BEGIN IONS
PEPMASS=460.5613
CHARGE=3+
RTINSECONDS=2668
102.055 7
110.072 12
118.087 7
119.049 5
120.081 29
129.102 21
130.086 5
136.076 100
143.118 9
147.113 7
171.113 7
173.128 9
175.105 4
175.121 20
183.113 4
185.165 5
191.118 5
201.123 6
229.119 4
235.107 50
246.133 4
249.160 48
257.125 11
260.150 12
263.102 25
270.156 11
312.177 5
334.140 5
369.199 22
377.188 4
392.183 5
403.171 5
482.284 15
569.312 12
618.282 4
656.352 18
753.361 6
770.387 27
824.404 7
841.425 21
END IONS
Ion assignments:
ion	m/z
y1	175.12
y2	312.18
y3	369.20
y4	482.28
y5	569.31
y6	656.35
y7	770.39
y8	841.43
b3	392.18
y7-NH3	753.36
y7-NH3^2	377.19
y8-NH3	824.40
a2	249.16
int(IG-CO)	143.12
int(IG)	171.11
int(SI-CO)	173.13
int(SI-H2O)	183.11
int(SI)	201.12
int(ID)	229.12
int(DF-CO)	235.11
int(DF)	263.10
int(DFA)	334.14
H immonium	110.07
F immonium	120.08
Y immonium	136.08
Proposed sequence: YIDFANSSIGHR (confident)
Modifications: none | Theoretical neutral mass: 1378.6630 Da | Precursor error: -0.6 ppm | Matched intensity: 81% | Backbone bonds with an ion: 9 of 11 | Observed mass: 1378.662 Da

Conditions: Proteins were digested with trypsin.